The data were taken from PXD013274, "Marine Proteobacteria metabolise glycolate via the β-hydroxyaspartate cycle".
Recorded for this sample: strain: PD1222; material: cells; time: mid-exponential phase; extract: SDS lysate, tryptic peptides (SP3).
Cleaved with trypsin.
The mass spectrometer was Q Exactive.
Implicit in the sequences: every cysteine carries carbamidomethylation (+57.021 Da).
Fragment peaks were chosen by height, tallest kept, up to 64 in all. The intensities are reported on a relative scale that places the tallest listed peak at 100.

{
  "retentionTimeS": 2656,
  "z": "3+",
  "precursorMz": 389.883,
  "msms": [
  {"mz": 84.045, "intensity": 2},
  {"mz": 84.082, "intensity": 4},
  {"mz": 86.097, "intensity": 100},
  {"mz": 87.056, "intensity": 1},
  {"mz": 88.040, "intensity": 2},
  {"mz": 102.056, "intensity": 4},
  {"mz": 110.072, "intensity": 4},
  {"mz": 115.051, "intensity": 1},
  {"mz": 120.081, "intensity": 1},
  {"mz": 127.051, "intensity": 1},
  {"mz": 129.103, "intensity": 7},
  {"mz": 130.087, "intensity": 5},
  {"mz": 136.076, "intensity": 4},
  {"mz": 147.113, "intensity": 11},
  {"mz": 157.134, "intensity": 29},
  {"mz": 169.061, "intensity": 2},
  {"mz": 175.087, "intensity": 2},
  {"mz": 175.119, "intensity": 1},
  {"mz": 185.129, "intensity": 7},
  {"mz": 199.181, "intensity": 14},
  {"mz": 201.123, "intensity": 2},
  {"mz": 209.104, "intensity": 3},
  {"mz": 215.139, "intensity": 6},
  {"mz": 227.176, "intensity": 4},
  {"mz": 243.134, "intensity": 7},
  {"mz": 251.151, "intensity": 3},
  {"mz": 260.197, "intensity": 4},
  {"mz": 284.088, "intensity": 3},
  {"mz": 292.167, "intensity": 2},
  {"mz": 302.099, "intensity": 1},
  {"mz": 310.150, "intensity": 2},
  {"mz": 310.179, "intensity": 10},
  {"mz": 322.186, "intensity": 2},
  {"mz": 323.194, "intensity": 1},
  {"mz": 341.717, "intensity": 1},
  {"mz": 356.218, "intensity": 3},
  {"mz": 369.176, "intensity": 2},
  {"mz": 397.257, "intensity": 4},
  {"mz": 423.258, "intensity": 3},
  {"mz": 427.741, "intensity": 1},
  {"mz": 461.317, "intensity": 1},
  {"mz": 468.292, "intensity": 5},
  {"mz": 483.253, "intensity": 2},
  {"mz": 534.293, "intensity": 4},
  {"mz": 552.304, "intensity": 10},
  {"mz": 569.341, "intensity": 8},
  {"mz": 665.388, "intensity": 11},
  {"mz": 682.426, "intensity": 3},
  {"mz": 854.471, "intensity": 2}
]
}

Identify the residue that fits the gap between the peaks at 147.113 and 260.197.
Gap of 113.084 observed, consistent with residue mass 113.084 for leucine or isoleucine (L/I).

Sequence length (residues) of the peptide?
Number of residues: 11.

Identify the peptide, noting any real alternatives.
* ALEGDLTAHLK (99%)

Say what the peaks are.
y1: 147.113
y2: 260.197
y3: 397.257
y4: 468.292
y5: 569.341
y6: 682.426
y6²⁺: 341.717
y8: 854.471
y8²⁺: 427.741
b2: 185.129
y1-H2O: 129.103
y1-NH3: 130.087
y9-H2O²⁺: 483.253
a2: 157.134
int. AH: 209.104
int. LT: 215.139
int. LE: 243.134
int. HL: 251.151
int. EGD-H2O: 284.088
int. EGD: 302.099
int. TAH: 310.150
int. AHL: 322.186
imm(E-H2O): 84.045
imm(K-NH3): 84.082
imm(L/I): 86.097
imm(D): 88.040
imm(E): 102.056
imm(H): 110.072

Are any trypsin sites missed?
Missed cleavages: none.

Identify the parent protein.
ParB-like partition protein (Pden_0007, A1AXY0), residues 247 to 257.